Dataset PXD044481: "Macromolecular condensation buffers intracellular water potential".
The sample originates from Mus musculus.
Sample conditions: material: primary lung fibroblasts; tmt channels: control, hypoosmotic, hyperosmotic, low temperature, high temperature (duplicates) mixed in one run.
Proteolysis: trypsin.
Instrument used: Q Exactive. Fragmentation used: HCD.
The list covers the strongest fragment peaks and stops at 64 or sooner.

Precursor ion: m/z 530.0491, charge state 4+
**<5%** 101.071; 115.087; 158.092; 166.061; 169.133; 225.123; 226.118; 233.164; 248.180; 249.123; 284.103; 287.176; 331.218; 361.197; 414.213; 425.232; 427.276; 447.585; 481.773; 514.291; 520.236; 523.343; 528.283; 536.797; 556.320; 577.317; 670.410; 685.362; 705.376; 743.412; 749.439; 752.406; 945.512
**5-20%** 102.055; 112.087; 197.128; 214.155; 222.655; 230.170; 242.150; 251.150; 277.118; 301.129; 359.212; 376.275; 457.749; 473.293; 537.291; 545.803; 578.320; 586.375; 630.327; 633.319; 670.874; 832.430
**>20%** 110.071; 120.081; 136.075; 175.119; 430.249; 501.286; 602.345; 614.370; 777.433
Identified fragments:
175.119	y1 +R
331.218	y2 +R
222.655	y3^2 +L
287.176	y4^2 +E
425.232	y6^2 +FE
481.773	y7^2 +L
545.803	y8^2 +Q
602.345	y9^2 +L
670.874	y10^2 +H
447.585	y10^3
752.406	y11^2 +Y
359.212	b1 +[TMT6plex]-E
430.249	b2 +A
501.286	b3 +A
614.370	b4 +I
777.433	b5 +Y
457.749	b6^2 +H
514.291	b7^2 +L
578.320	b8^2 +Q
158.092	y1-17
427.276	y3-17
556.320	y4-17
685.362	y5-17
832.430	y6-17
945.512	y7-17
536.797	y8-18^2
537.291	y8-17^2
473.293	a3
586.375	a4
749.439	a5
214.155	int. LQ-28
242.150	int. LQ
249.123	int. FE-28
251.150	int. HL
277.118	int. FE
301.129	int. YH
414.213	int. IYH
101.071	immonium Q
102.055	immonium E
110.071	immonium H
112.087	immonium R-17
120.081	immonium F
136.075	immonium Y
230.170	cleaved tag
Interpretation: [TMT6plex]-EAAIYHLQLFEELRR
P(correct): 99%
Molecular formula: C94[13C]4H154N25[15N]O26
Monoisotopic mass: 2116.1632 Da
Precursor error: +1.9 ppm
Share of listed intensity explained: 88%
Cleavages seen: 13 of 14
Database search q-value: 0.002
Taxon: Mus musculus
Precursor neutral mass: 2116.167 Da